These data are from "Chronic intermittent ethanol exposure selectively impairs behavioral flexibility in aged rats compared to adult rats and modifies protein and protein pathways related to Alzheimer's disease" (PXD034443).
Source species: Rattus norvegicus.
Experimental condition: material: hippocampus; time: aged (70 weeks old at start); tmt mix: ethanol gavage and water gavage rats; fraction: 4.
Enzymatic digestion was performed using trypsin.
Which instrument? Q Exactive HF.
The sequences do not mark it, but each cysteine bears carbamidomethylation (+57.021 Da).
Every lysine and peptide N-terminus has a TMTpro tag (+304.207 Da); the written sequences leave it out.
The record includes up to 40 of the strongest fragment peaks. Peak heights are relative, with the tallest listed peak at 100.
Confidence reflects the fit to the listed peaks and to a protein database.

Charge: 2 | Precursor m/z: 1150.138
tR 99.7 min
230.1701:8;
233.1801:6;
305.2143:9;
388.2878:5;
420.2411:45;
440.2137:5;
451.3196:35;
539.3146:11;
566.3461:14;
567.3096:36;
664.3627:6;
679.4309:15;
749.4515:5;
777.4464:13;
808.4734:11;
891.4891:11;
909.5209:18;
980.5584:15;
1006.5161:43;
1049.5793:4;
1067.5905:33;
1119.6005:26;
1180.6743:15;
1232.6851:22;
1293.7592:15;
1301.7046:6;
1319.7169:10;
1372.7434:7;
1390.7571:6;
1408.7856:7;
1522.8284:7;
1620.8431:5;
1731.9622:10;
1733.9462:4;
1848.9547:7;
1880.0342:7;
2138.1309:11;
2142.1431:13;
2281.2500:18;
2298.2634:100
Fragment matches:
y1 +K 451.3196
y2 +D 566.3461
y3 +L 679.4309
y4 +E 808.4734
y5 +T 909.5209
y6 +A 980.5584
y7 +S 1067.5905
y8 +L 1180.6743
y9 +L 1293.7592
y10 +D 1408.7856
y11 +N 1522.8284
y14 +FPL 1880.0342
b1 +D 420.2411
b2 +F 567.3096
b3 +P 664.3627
b4 +L 777.4464
b5 +N 891.4891
b6 +D 1006.5161
b7 +L 1119.6005
b8 +L 1232.6851
b9 +S 1319.7169
b10 +A 1390.7571
b12 +TE 1620.8431
b14 +LD 1848.9547
y7-H2O 1049.5793
b9-H2O 1301.7046
b10-H2O 1372.7434
a2 539.3146
a4 749.4515
internal PLND 440.2137
intact tag 305.2143
Best match: DFPLNDLLSATELDK (confidence 99%)
Calculated mass: 2298.2604 Da | Intensity explained: 73% | Bonds covered: 14 of 14 | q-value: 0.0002